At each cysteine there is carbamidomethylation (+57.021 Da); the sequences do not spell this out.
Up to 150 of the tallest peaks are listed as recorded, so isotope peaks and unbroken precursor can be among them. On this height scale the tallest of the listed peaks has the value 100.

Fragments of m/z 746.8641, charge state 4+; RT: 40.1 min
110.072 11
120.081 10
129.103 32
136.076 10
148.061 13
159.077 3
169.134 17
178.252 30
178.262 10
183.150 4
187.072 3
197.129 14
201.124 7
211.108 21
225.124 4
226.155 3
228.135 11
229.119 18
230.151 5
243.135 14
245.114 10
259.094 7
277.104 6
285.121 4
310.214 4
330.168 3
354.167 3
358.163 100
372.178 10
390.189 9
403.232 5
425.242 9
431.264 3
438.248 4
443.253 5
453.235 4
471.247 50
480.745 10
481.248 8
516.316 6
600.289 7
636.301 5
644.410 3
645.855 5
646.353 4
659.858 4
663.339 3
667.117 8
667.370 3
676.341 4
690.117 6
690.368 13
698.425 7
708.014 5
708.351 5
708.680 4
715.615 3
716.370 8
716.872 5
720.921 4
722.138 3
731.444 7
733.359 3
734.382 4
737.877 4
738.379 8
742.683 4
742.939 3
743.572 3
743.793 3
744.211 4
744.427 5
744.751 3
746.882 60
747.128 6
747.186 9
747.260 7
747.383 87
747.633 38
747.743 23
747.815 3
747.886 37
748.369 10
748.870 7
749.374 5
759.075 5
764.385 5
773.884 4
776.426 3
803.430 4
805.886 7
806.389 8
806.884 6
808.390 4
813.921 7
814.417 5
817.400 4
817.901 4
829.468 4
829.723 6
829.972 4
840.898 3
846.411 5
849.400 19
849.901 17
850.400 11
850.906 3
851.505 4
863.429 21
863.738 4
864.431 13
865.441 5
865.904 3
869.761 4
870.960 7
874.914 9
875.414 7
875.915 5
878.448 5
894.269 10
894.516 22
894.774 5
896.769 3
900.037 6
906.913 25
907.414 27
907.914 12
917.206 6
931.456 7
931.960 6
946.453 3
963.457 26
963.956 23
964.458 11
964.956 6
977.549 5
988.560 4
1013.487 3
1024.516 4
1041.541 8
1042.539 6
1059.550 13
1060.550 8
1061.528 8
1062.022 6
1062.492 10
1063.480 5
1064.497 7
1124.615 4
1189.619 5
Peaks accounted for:
y1	148.061
y3	403.232
y4	516.316
y5	644.410
y6	731.444
y7	894.516
y8	1041.541
y10 2+	676.341
y13 2+	805.886
y14 2+	849.400
y15 2+	906.913
y16 2+	963.457
y18 3+	708.014
b2	228.135
b6	734.382
b7	863.429
b8 2+	480.745
b9	1059.550
b14 2+	773.884
b15 2+	817.400
y2-H2O	229.119
y8-CH4SO	977.549
y8-NH3	1024.516
y9-CH4SO	1124.615
y15-CH4SO 2+	874.914
y16-CH4SO 2+	931.456
b2-NH3	211.108
b6-H2O	716.370
b7-NH3	846.411
b15-H2O 2+	808.390
int PVL	310.214
int PVLD	425.242
Imm-F	120.081
Imm-Y	136.076
b8 2+ isotope	481.248
y18 3+ isotope	708.351
y18 3+ 2nd isotope	708.680
y13 2+ isotope	806.389
y13 2+ 2nd isotope	806.884
b15 2+ isotope	817.901
y14 2+ isotope	849.901
y14 2+ 2nd isotope	850.400
y14 2+ 3rd isotope	850.906
b7 isotope	864.431
b7 2nd isotope	865.441
y15-CH4SO 2+ isotope	875.414
y15-CH4SO 2+ 2nd isotope	875.915
y15 2+ isotope	907.414
y15 2+ 2nd isotope	907.914
y16-CH4SO 2+ isotope	931.960
y16 2+ isotope	963.956
y16 2+ 2nd isotope	964.458
y16 2+ 3rd isotope	964.956
y8 isotope	1042.539
b9 isotope	1060.550
Likeliest peptide: LNYKNTEPVLDSDGSYFM[Oxidation]YSKLRVE [99%]
PTMs: oxidation on M18; Precursor error: -0.0 ppm; Explained intensity: 36%; Bond coverage: 17 of 24; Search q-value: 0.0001

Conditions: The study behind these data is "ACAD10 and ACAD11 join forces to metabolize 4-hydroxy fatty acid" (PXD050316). Origin (species): Homo sapiens. Conditions of this sample: material: cell lysate affinity pull-down; extract: anti-HA pull-down. Enzyme used for proteolysis: Glu-C. MS2 spectra: HCD, acquired on Orbitrap Fusion Lumos.